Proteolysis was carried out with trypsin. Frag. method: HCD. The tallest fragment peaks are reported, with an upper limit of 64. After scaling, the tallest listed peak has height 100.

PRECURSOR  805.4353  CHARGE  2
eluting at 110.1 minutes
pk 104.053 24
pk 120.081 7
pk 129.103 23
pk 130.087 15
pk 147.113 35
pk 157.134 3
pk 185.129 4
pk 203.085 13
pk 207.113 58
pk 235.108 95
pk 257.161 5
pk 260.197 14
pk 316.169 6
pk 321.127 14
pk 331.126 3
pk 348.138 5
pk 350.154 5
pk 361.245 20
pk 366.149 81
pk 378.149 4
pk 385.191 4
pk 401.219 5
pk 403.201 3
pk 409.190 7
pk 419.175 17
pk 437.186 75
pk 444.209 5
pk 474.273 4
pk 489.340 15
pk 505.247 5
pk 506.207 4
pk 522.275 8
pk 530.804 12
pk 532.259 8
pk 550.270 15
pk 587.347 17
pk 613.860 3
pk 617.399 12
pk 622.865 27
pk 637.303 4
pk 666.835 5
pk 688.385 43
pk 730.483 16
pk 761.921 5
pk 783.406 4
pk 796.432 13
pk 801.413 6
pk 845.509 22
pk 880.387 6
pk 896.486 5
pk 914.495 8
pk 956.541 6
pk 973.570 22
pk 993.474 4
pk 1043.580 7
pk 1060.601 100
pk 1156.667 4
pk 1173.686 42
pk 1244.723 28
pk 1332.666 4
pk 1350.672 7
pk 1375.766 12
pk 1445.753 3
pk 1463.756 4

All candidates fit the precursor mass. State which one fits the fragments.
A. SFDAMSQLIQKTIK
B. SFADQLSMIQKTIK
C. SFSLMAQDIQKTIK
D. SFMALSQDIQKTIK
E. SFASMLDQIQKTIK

Answer: D
The counts of b and y ions that match are 14 for A, 14 for B, 17 for C, 26 for D and 16 for E.

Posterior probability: 99%
Fragment ions: 147.113 is y1; 260.197 is y2; 361.245 is y3; 489.340 is y4; 617.399 is y5; 730.483 is y6; 845.509 is y7; 973.570 is y8; 1060.601 is y9; 530.804 is y9++; 1173.686 is y10; 587.347 is y10++; 1244.723 is y11; 622.865 is y11++; 1375.766 is y12; 688.385 is y12++; 761.921 is y13++; 235.108 is b2; 366.149 is b3; 437.186 is b4; 550.270 is b5; 637.303 is b6; 880.387 is b8; 993.474 is b9; 1350.672 is b12; 1463.756 is b13; 129.103 is y1-H2O; 130.087 is y1-NH3; 956.541 is y8-NH3; 1043.580 is y9-NH3; 1156.667 is y10-NH3; 613.860 is y11-H2O++; 348.138 is b3-H2O; 419.175 is b4-H2O; 532.259 is b5-H2O; 1332.666 is b12-H2O; 666.835 is b12-H2O++; 1445.753 is b13-H2O; 207.113 is a2; 409.190 is a4; 522.275 is a5; 796.432 is prec-H2O++; 157.134 is internal-AL-CO; 185.129 is internal-AL; 203.085 is internal-MA; 257.161 is internal-QK; 316.169 is internal-MAL; 331.126 is internal-SQD; 350.154 is internal-FMA; 403.201 is internal-MALS; 444.209 is internal-LSQD; 104.053 is immonium M; 120.081 is immonium F